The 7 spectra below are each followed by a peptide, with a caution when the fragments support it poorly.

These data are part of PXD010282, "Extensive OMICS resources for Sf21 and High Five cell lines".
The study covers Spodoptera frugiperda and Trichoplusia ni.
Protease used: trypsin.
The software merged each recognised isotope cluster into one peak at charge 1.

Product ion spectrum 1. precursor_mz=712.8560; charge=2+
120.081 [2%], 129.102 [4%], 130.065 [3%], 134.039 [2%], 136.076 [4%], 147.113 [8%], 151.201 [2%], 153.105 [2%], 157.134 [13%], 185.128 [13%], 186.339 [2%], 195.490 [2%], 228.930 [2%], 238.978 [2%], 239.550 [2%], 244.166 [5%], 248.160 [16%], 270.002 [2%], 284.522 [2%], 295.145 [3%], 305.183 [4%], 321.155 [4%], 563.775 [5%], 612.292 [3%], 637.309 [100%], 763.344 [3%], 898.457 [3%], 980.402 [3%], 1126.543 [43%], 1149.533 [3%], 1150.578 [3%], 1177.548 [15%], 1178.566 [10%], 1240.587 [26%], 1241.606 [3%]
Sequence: ALNPMVDITAETK with a sodium ion in place of a proton (+21.982 Da) (unlocalised) (90%)
Protein match: SUMO-activating enzyme subunit 1 (LOC113503216, A0A7E5WKQ0)
Position in protein: 99-111
Fragment annotation:
120.081 [2%] <?>, 129.102 [4%] <y1-18>, 130.065 [3%] <?>, 134.039 [2%] <?>, 136.076 [4%] <?>, 147.113 [8%] <y1>, 151.201 [2%] <?>, 153.105 [2%] <?>, 157.134 [13%] <a2>, 185.128 [13%] <b2>, 186.339 [2%] <?>, 195.490 [2%] <?>, 228.930 [2%] <?>, 238.978 [2%] <?>, 239.550 [2%] <?>, 244.166 [5%] <?>, 248.160 [16%] <y2>, 270.002 [2%] <?>, 284.522 [2%] <?>, 295.145 [3%] <?>, 305.183 [4%] <?>, 321.155 [4%] <?>, 563.775 [5%] <y10(2+)>, 612.292 [3%] <y11-17(2+)>, 637.309 [100%] <?>, 763.344 [3%] <b7>, 898.457 [3%] <y8>, 980.402 [3%] <?>, 1126.543 [43%] <y10>, 1149.533 [3%] <?>, 1150.578 [3%] <?>, 1177.548 [15%] <b11>, 1178.566 [10%] <?>, 1240.587 [26%] <y11>, 1241.606 [3%] <?>

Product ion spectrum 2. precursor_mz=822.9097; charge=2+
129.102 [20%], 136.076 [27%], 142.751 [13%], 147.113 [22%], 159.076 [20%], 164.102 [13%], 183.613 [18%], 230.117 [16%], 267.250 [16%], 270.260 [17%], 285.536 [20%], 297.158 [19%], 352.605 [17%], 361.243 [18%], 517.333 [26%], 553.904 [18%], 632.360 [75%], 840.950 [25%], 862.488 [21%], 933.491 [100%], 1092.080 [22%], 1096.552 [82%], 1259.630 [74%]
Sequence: GVTGAYYSVDN[+0.9840]GVTIK (90%)
Formula: C73H113N17O26
Explained intensity: 59%
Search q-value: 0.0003
Protein match: Uncharacterized protein LOC113502778 (LOC113502778, A0A7E5WHN7)
Position in protein: 231-246
Fragment annotation:
129.102 [20%] <a2>, 136.076 [27%] <immonium Y>, 142.751 [13%] <?>, 147.113 [22%] <y1>, 159.076 [20%] <int TG>, 164.102 [13%] <?>, 183.613 [18%] <?>, 230.117 [16%] <?>, 267.250 [16%] <?>, 270.260 [17%] <?>, 285.536 [20%] <?>, 297.158 [19%] <b4-18>, 352.605 [17%] <?>, 361.243 [18%] <y3>, 517.333 [26%] <y5>, 553.904 [18%] <?>, 632.360 [75%] <y6>, 840.950 [25%] <?>, 862.488 [21%] <?>, 933.491 [100%] <y9>, 1092.080 [22%] <?>, 1096.552 [82%] <y10>, 1259.630 [74%] <?>

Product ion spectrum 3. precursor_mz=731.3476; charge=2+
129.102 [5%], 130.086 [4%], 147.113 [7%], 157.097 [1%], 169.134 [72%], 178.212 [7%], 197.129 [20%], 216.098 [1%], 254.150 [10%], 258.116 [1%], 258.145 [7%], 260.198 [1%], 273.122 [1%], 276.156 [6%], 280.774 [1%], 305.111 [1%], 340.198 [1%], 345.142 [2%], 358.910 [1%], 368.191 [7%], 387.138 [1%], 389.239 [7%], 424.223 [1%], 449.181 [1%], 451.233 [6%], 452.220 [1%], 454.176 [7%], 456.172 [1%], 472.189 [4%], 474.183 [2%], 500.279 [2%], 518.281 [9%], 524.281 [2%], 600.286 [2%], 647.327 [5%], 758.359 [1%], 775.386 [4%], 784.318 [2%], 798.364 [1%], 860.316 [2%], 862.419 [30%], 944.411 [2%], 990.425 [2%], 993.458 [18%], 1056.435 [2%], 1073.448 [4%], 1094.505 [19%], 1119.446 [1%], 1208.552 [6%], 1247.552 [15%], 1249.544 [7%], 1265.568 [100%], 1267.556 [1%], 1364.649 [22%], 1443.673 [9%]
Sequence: PVGNTMSQEELEK (99%)
Formula: C60H100N16O24S
Explained intensity: 88%
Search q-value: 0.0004
Protein match: U4/U6 small nuclear ribonucleoprotein Prp3-like (LOC113506270, A0A7E5WX90)
Position in protein: 204-216
Fragment annotation:
129.102 [5%] <y1-18>, 130.086 [4%] <y1-17>, 147.113 [7%] <y1>, 157.097 [1%] <int VG>, 169.134 [72%] <a2>, 178.212 [7%] <?>, 197.129 [20%] <b2>, 216.098 [1%] <int NT>, 254.150 [10%] <b3>, 258.116 [1%] <?>, 258.145 [7%] <y2-18>, 260.198 [1%] <?>, 273.122 [1%] <int GNT>, 276.156 [6%] <y2>, 280.774 [1%] <?>, 305.111 [1%] <?>, 340.198 [1%] <a4>, 345.142 [2%] <int SQE>, 358.910 [1%] <?>, 368.191 [7%] <b4>, 387.138 [1%] <?>, 389.239 [7%] <y3>, 424.223 [1%] <?>, 449.181 [1%] <?>, 451.233 [6%] <b5-18>, 452.220 [1%] <b5-17>, 454.176 [7%] <?>, 456.172 [1%] <?>, 472.189 [4%] <?>, 474.183 [2%] <int SQEE>, 500.279 [2%] <y4-18>, 518.281 [9%] <y4>, 524.281 [2%] <?>, 600.286 [2%] <b6>, 647.327 [5%] <y5>, 758.359 [1%] <y6-17>, 775.386 [4%] <y6>, 784.318 [2%] <?>, 798.364 [1%] <?>, 860.316 [2%] <?>, 862.419 [30%] <y7>, 944.411 [2%] <b9>, 990.425 [2%] <?>, 993.458 [18%] <y8>, 1056.435 [2%] <b10-17>, 1073.448 [4%] <b10>, 1094.505 [19%] <y9>, 1119.446 [1%] <?>, 1208.552 [6%] <y10>, 1247.552 [15%] <y11-18>, 1249.544 [7%] <?>, 1265.568 [100%] <y11>, 1267.556 [1%] <?>, 1364.649 [22%] <y12>, 1443.673 [9%] <?>

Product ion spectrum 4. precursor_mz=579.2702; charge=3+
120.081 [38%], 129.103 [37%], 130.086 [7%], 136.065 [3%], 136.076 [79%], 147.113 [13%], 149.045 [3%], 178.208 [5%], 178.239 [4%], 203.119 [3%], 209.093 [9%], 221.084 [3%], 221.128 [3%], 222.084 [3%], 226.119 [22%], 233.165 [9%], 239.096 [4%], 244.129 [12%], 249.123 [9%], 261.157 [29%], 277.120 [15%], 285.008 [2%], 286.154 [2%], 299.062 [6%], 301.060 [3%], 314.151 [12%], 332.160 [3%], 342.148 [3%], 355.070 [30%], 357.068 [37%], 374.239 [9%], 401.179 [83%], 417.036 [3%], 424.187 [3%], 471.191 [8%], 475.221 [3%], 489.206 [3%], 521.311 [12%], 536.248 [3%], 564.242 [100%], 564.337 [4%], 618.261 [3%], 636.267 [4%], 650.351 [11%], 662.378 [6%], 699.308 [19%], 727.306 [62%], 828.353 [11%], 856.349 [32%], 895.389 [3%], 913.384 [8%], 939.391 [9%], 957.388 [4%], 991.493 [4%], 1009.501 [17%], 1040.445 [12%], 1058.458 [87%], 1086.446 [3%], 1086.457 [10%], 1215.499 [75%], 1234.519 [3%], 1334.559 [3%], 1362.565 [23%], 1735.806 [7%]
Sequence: REDYYET[-18.0106]FEFINK (70%)
Fragment annotation:
120.081 [38%] <immonium F>, 129.103 [37%] <y1-18>, 130.086 [7%] <y1-17>, 136.065 [3%] <?>, 136.076 [79%] <immonium Y>, 147.113 [13%] <y1>, 149.045 [3%] <?>, 178.208 [5%] <?>, 178.239 [4%] <?>, 203.119 [3%] <?>, 209.093 [9%] <?>, 221.084 [3%] <?>, 221.128 [3%] <?>, 222.084 [3%] <?>, 226.119 [22%] <?>, 233.165 [9%] <?>, 239.096 [4%] <?>, 244.129 [12%] <y2-17>, 249.123 [9%] <int FE-28>, 261.157 [29%] <y2>, 277.120 [15%] <int FE>, 285.008 [2%] <?>, 286.154 [2%] <b2>, 299.062 [6%] <?>, 301.060 [3%] <?>, 314.151 [12%] <?>, 332.160 [3%] <?>, 342.148 [3%] <?>, 355.070 [30%] <?>, 357.068 [37%] <?>, 374.239 [9%] <y3>, 401.179 [83%] <b3>, 417.036 [3%] <?>, 424.187 [3%] <int FEF>, 471.191 [8%] <?>, 475.221 [3%] <?>, 489.206 [3%] <?>, 521.311 [12%] <y4>, 536.248 [3%] <a4>, 564.242 [100%] <b4>, 564.337 [4%] <?>, 618.261 [3%] <?>, 636.267 [4%] <?>, 650.351 [11%] <y5>, 662.378 [6%] <?>, 699.308 [19%] <a5>, 727.306 [62%] <b5>, 828.353 [11%] <a6>, 856.349 [32%] <b6>, 895.389 [3%] <?>, 913.384 [8%] <?>, 939.391 [9%] <b7>, 957.388 [4%] <?>, 991.493 [4%] <y8-18>, 1009.501 [17%] <y8>, 1040.445 [12%] <?>, 1058.458 [87%] <a8>, 1086.446 [3%] <?>, 1086.457 [10%] <b8>, 1215.499 [75%] <b9>, 1234.519 [3%] <?>, 1334.559 [3%] <?>, 1362.565 [23%] <b10>, 1735.806 [7%] <precursor>

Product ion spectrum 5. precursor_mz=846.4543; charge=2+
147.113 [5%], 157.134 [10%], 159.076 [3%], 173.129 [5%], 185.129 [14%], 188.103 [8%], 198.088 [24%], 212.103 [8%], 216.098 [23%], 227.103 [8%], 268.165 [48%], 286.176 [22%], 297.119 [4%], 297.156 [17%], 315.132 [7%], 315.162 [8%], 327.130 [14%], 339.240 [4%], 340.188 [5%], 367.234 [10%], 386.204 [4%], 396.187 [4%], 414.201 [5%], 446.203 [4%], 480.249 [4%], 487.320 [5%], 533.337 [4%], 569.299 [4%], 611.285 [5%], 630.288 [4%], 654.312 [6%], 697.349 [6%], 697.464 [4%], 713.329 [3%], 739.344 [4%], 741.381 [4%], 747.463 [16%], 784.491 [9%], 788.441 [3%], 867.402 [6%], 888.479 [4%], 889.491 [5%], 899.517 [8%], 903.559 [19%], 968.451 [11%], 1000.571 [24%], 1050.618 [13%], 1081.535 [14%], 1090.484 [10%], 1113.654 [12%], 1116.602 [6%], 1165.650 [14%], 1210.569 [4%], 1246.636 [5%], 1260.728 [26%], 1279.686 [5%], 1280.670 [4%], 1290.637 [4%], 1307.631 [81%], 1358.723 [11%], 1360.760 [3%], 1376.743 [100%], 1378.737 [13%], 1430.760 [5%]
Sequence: NTVPNDFGVTLSSLVK selected as M+1 (99%)
Formula: C75H123N19O25
Explained intensity: 38%
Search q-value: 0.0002
Protein match: Pseudouridine-metabolizing bifunctional protein C1861.05 (LOC113493529, A0A7E5VGC5)
Position in protein: 686-701
Fragment annotation:
147.113 [5%] <y1>, 157.134 [10%] <?>, 159.076 [3%] <?>, 173.129 [5%] <?>, 185.129 [14%] <?>, 188.103 [8%] <a2>, 198.088 [24%] <b2-18>, 212.103 [8%] <?>, 216.098 [23%] <b2>, 227.103 [8%] <?>, 268.165 [48%] <?>, 286.176 [22%] <?>, 297.119 [4%] <?>, 297.156 [17%] <b3-18>, 315.132 [7%] <?>, 315.162 [8%] <b3>, 327.130 [14%] <int PND>, 339.240 [4%] <?>, 340.188 [5%] <?>, 367.234 [10%] <?>, 386.204 [4%] <?>, 396.187 [4%] <?>, 414.201 [5%] <?>, 446.203 [4%] <?>, 480.249 [4%] <?>, 487.320 [5%] <?>, 533.337 [4%] <y5>, 569.299 [4%] <?>, 611.285 [5%] <?>, 630.288 [4%] <int PNDFGV>, 654.312 [6%] <?>, 697.349 [6%] <?>, 697.464 [4%] <?>, 713.329 [3%] <?>, 739.344 [4%] <?>, 741.381 [4%] <?>, 747.463 [16%] <y7>, 784.491 [9%] <?>, 788.441 [3%] <?>, 867.402 [6%] <?>, 888.479 [4%] <?>, 889.491 [5%] <?>, 899.517 [8%] <?>, 903.559 [19%] <y9>, 968.451 [11%] <?>, 1000.571 [24%] <?>, 1050.618 [13%] <y10>, 1081.535 [14%] <?>, 1090.484 [10%] <?>, 1113.654 [12%] <?>, 1116.602 [6%] <?>, 1165.650 [14%] <y11>, 1210.569 [4%] <?>, 1246.636 [5%] <?>, 1260.728 [26%] <?>, 1279.686 [5%] <y12>, 1280.670 [4%] <?>, 1290.637 [4%] <?>, 1307.631 [81%] <?>, 1358.723 [11%] <y13-18>, 1360.760 [3%] <?>, 1376.743 [100%] <y13>, 1378.737 [13%] <?>, 1430.760 [5%] <?>

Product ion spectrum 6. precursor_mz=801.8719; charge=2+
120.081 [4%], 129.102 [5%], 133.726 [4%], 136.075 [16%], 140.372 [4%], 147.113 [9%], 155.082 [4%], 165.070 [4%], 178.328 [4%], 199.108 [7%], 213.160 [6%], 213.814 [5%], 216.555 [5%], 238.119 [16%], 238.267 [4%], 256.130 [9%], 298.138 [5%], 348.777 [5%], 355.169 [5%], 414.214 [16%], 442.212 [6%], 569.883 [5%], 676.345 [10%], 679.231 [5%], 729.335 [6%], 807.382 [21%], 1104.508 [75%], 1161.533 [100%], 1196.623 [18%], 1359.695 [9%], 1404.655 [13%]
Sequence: PTGWGPAEMPEQFR (90%)
Formula: C72H103N19O21S
Explained intensity: 71%
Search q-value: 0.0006
Fragment annotation:
120.081 [4%] <immonium F>, 129.102 [5%] <?>, 133.726 [4%] <?>, 136.075 [16%] <?>, 140.372 [4%] <?>, 147.113 [9%] <?>, 155.082 [4%] <int GP>, 165.070 [4%] <?>, 178.328 [4%] <?>, 199.108 [7%] <b2>, 213.160 [6%] <?>, 213.814 [5%] <?>, 216.555 [5%] <?>, 238.119 [16%] <b3-18>, 238.267 [4%] <?>, 256.130 [9%] <b3>, 298.138 [5%] <int PAE>, 348.777 [5%] <?>, 355.169 [5%] <?>, 414.214 [16%] <a4>, 442.212 [6%] <b4>, 569.883 [5%] <?>, 676.345 [10%] <y5>, 679.231 [5%] <?>, 729.335 [6%] <?>, 807.382 [21%] <y6>, 1104.508 [75%] <y9>, 1161.533 [100%] <y10>, 1196.623 [18%] <?>, 1359.695 [9%] <?>, 1404.655 [13%] <y12>

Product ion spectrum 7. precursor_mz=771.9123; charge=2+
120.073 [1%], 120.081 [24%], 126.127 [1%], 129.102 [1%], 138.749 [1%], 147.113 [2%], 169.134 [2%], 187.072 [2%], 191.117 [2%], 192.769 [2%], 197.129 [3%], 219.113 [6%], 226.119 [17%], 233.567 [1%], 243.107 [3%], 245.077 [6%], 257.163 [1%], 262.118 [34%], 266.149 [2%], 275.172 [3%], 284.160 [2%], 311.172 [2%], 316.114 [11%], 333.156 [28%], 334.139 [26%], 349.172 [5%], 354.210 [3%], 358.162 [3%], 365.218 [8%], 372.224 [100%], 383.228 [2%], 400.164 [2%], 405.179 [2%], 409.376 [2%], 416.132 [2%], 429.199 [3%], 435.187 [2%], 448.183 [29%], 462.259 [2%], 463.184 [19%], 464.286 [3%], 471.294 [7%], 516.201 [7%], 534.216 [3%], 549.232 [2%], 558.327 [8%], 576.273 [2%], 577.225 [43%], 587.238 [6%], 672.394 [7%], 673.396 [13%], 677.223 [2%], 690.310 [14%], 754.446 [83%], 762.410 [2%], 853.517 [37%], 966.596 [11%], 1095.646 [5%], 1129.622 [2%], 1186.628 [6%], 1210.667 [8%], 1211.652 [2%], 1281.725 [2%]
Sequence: [+43.0058]-AFADEIVPVSVPQK (90%)
Formula: C70H111N17O22
Explained intensity: 85%
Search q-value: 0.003
Protein match: acetyl-CoA C-acetyltransferase (LOC113498020, A0A7E5VZE2)
Position in protein: 224-237
Fragment annotation:
120.073 [1%] <?>, 120.081 [24%] <immonium F>, 126.127 [1%] <?>, 129.102 [1%] <y1-18>, 138.749 [1%] <?>, 147.113 [2%] <y1>, 169.134 [2%] <int VP-28>, 187.072 [2%] <int AD>, 191.117 [2%] <int FA-28>, 192.769 [2%] <?>, 197.129 [3%] <int VP>, 219.113 [6%] <int FA>, 226.119 [17%] <int PQ>, 233.567 [1%] <?>, 243.107 [3%] <?>, 245.077 [6%] <int DE>, 257.163 [1%] <y2-18>, 262.118 [34%] <b2>, 266.149 [2%] <int PVS-18>, 275.172 [3%] <y2>, 284.160 [2%] <int PVS>, 311.172 [2%] <?>, 316.114 [11%] <int ADE>, 333.156 [28%] <b3>, 334.139 [26%] <int FAD>, 349.172 [5%] <?>, 354.210 [3%] <?>, 358.162 [3%] <int DEI>, 365.218 [8%] <?>, 372.224 [100%] <y3>, 383.228 [2%] <int VPVS>, 400.164 [2%] <?>, 405.179 [2%] <?>, 409.376 [2%] <?>, 416.132 [2%] <?>, 429.199 [3%] <int ADEI>, 435.187 [2%] <?>, 448.183 [29%] <b4>, 462.259 [2%] <?>, 463.184 [19%] <int FADE>, 464.286 [3%] <?>, 471.294 [7%] <y4>, 516.201 [7%] <?>, 534.216 [3%] <?>, 549.232 [2%] <a5>, 558.327 [8%] <y5>, 576.273 [2%] <?>, 577.225 [43%] <b5>, 587.238 [6%] <?>, 672.394 [7%] <?>, 673.396 [13%] <?>, 677.223 [2%] <?>, 690.310 [14%] <b6>, 754.446 [83%] <y7>, 762.410 [2%] <?>, 853.517 [37%] <y8>, 966.596 [11%] <y9>, 1095.646 [5%] <y10>, 1129.622 [2%] <?>, 1186.628 [6%] <?>, 1210.667 [8%] <y11>, 1211.652 [2%] <?>, 1281.725 [2%] <?>